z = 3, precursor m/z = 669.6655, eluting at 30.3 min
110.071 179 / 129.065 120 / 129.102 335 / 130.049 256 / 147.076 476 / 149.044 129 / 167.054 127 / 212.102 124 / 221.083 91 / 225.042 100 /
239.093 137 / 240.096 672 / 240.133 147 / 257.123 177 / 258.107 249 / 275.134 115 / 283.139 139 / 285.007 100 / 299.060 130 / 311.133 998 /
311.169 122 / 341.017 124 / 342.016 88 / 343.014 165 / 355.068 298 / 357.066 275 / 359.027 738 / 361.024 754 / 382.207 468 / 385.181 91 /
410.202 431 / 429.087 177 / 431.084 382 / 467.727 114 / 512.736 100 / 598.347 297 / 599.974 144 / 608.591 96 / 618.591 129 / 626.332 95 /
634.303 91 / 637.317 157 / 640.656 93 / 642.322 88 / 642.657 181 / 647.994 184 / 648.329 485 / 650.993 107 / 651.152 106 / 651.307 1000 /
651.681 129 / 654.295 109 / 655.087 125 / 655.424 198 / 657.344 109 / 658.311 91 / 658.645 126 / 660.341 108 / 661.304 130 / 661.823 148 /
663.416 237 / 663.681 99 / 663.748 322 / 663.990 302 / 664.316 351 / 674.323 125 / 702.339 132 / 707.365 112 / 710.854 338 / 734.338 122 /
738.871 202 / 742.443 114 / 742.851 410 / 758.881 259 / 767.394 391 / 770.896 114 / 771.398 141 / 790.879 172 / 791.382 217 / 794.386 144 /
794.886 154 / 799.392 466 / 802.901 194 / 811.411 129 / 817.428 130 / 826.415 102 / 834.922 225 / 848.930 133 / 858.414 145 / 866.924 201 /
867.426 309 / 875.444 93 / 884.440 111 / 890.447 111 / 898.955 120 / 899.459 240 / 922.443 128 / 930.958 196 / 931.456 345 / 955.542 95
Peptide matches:
  (pyro)-QQAVLHM(ox)EQRKQQQQQ (prob. 0.99)
Modified residues: cyclisation to pyroglutamate on the N-terminus and oxidation on M7
Monoisotopic mass: 2005.9752 Da
Mass error: -0.3 ppm
Explained intensity: 47%
Measured neutral mass: 2005.975 Da
Ions assigned:
mz,ion
110.071,imm. H
129.065,y1-H2O
130.049,y1-NH3
147.076,y1
212.102,a2
240.096,b2
257.123,y2-H2O
258.107,y2-NH3
275.134,y2
283.139,a3
311.133,b3
382.207,a4
385.181,y3-H2O
410.202,b4
642.322,y10-CH4SO²⁺
648.329,precursor-CH4SO³⁺
660.341,b6
663.990,precursor-NH3³⁺
674.323,y10²⁺
710.854,y11-CH4SO²⁺
734.338,y11-NH3²⁺
738.871,b12²⁺
742.851,y11²⁺
767.394,y12-CH4SO²⁺
790.879,y12-NH3²⁺
791.382,y12-NH3²⁺ 13C
794.386,b13-NH3²⁺
794.886,b13-NH3²⁺ 13C
799.392,y12²⁺
802.901,b13²⁺
848.930,y13²⁺
858.414,b14-NH3²⁺
866.924,b14²⁺
867.426,b14²⁺ 13C
875.444,y14-H2O²⁺
884.440,y14²⁺
922.443,b15-NH3²⁺
930.958,b15²⁺
931.456,b15²⁺ 13C

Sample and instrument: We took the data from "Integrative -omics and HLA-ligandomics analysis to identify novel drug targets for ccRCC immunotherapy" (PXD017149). Source species: Homo sapiens. Protease treatment was omitted before the peptides were measured. MS instrument: LTQ Orbitrap | fragmentation: HCD.